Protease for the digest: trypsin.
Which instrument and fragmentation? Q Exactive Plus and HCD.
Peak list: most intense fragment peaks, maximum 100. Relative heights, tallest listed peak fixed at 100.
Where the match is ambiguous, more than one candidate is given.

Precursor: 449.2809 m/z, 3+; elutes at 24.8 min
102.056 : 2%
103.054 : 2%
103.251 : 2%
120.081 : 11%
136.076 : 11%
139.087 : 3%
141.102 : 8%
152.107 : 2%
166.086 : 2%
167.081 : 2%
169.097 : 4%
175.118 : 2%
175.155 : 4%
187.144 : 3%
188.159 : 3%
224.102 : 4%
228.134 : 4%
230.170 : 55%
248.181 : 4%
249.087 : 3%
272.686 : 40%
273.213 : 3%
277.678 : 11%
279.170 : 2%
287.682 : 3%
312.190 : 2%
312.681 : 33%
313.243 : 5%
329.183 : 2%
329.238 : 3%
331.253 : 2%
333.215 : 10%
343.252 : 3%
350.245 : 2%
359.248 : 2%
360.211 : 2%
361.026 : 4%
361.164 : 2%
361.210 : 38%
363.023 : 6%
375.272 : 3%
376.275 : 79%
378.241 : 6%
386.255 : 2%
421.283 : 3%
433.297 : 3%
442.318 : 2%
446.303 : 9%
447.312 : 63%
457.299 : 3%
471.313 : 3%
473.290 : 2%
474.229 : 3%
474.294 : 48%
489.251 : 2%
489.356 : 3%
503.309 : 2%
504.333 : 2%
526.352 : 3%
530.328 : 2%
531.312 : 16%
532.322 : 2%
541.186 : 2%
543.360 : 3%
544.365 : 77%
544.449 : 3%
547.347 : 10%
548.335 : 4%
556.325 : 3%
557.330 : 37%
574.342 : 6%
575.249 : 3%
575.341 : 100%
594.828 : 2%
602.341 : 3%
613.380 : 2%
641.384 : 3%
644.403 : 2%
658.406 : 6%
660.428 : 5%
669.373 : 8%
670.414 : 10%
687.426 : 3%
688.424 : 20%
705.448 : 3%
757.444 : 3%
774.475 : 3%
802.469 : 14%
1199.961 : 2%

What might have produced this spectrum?
(tmt)-MLTINPAK(tmt) (very strong, 99%)

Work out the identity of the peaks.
{"376.275": "y1", "447.312": "y2", "544.365": "y3", "272.686": "y3++", "658.406": "y4", "361.210": "b1", "474.294": "b2", "575.341": "b3", "688.424": "b4", "802.469": "b5", "359.248": "y1-NH3", "526.352": "y3-H2O", "641.384": "y4-NH3", "557.330": "b3-H2O", "670.414": "b4-H2O", "333.215": "a1", "446.303": "a2", "547.347": "a3", "660.428": "a4", "774.475": "a5", "141.102": "int PA-CO", "169.097": "int PA", "228.134": "int IN", "329.183": "int TIN", "230.170": "tag ion"}

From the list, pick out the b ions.
b1, b2, b3, b4 and b5.

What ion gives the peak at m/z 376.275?
Peak m/z 376.275 -> y1: the last residue (K), charge 1+.

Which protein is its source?
Calcium/calmodulin-dependent protein kinase type II delta chain (CAMK2D, Q5ZKI0), residues 252 to 259; it is shared, with other genes numbering 3.

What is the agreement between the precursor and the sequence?
Against the calculated m/z of 449.2808, the error is +0.3 ppm.